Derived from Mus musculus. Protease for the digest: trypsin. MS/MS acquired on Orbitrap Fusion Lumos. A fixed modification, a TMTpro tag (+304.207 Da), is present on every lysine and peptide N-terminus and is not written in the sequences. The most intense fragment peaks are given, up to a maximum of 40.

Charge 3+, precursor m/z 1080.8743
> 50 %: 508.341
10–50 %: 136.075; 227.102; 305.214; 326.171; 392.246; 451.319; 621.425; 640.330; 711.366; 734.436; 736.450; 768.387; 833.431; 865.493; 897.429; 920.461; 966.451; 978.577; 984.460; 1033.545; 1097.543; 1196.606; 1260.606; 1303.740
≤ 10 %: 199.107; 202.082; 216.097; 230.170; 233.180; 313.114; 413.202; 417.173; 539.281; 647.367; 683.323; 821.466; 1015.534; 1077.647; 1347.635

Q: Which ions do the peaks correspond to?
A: 451.319: y1; 508.341: y2; 621.425: y3; 736.450: y4; 865.493: y5; 978.577: y6; 1077.647: y7; 1303.740: y9; 392.246: b1; 539.281: b2; 640.330: b3; 711.366: b4; 768.387: b5; 897.429: b6; 984.460: b7; 1097.543: b8; 1260.606: b9; 1347.635: b10; 647.367: b4-64; 833.431: b6-64; 920.461: b7-64; 966.451: b7-18; 1033.545: b8-64; 1196.606: b9-64; 199.107: internal PE-28; 202.082: internal NS; 216.097: internal SQ; 227.102: internal PE; 326.171: internal PEV; 413.202: internal SPEV; 417.173: internal SSQN; 683.323: internal PEVIED; 136.075: imm Y; 305.214: intact tag

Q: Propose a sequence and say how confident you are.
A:
1. SM[Oxidation]TAGESLYSSQNSSSPEVIEDIGK - 99%

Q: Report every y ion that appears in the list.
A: y1, y2, y3, y4, y5, y6, y7 and y9.

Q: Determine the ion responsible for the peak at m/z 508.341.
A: Ion: y2. m/z: 508.341. Corresponds to the last 2 residues (GK), charge 1+.

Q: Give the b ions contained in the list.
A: b1, b2, b3, b4, b5, b6, b7, b8, b9 and b10.

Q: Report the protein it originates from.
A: Immunity-related GTPase family M protein 3 (Igtp, Q9DCE9), residues 35 to 59.